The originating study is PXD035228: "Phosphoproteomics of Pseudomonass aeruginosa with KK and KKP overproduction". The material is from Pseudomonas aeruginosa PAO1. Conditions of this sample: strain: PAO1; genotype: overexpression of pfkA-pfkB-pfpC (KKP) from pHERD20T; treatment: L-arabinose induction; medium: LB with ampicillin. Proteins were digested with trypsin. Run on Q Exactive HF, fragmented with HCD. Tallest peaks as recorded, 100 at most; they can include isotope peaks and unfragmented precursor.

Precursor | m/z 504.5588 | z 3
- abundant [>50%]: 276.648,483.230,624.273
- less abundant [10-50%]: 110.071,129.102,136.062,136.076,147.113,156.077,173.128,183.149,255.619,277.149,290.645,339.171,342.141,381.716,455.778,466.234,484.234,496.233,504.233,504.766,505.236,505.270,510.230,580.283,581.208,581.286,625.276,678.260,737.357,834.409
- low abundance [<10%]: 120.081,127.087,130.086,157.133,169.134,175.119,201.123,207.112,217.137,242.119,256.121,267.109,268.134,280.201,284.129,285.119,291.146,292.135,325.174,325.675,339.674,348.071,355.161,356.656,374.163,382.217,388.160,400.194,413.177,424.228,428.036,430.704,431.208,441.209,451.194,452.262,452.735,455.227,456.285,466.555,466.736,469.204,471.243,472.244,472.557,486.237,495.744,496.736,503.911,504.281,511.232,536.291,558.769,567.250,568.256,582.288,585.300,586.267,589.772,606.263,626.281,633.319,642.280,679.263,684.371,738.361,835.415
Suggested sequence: RENT(ph)PPIGGPAGEH (0.99)
Calculated mass: 1510.6566 Da
Explained intensity: 55%
Bonds covered: 11 of 13
Protein match: ATP-dependent zinc metalloprotease FtsH (ftsH, Q9HV48)
Order taken from the database: R1-N3
Fragment ions: y7 = 624.273, b4-H3PO4 = 483.230, b5-H3PO4 = 580.283, b5-H3PO4++ = 290.645, b5 = 678.260, y7 iso1 = 625.276, y1 = 156.077, y5++ = 255.619, y5 = 510.230, b4 = 581.208, y8 = 737.357, y9 = 834.409, H immonium = 110.071, y3 = 342.141, b6-H3PO4++ = 339.171, b5-H3PO4 iso1 = 581.286, y10++ = 466.234, b4-H3PO4 iso1 = 484.234, y6 = 567.250, b3 = 400.194, b5-H3PO4++ iso1 = 291.146, b5 iso1 = 679.263, y4 = 413.177, y7-H2O = 606.263, y9 iso1 = 835.415, PAGE internal = 355.161, y5 iso1 = 511.232, b8-H3PO4++ = 424.228, b4-H3PO4++ = 242.119, y8 iso1 = 738.361, b6++ = 388.160, y6++ = 284.129, b6-H3PO4++ iso1 = 339.674, y10++ iso1 = 466.736, y6 iso1 = 568.256, y2 = 285.119, y5++ iso1 = 256.121, y2-H2O = 267.109, y7 iso2 = 626.281, b5-H3PO4 iso2 = 582.288, b9-H3PO4++ = 452.735